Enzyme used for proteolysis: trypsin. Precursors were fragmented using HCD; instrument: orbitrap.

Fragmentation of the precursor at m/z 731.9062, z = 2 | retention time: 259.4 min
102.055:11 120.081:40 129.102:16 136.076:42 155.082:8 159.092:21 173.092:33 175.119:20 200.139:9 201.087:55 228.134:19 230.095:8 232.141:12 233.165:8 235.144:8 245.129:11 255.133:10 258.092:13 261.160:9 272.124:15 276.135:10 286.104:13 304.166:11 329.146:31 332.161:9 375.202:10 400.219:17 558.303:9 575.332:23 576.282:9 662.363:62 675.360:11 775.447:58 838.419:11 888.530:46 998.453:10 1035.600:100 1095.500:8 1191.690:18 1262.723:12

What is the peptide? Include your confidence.
AEAGVFLISPFVGR
How sure: 99%

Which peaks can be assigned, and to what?
102.055 (immonium E), 120.081 (immonium F), 173.092 (a2), 175.119 (y1), 201.087 (b2), 228.134 (internal AGV), 232.141 (y2), 233.165 (internal FL-CO), 245.129 (internal PF), 261.160 (internal FL), 272.124 (b3), 304.166 (internal GVF), 329.146 (b4), 332.161 (internal SPF), 375.202 (internal AGVF), 558.303 (y5-NH3), 575.332 (y5), 662.363 (y6), 775.447 (y7), 888.530 (y8), 1035.600 (y9), 1191.690 (y11), 1262.723 (y12)

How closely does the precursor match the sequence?
The error is -0.1 ppm relative to the theoretical m/z of 731.9063.

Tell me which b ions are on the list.
b2, b3 and b4.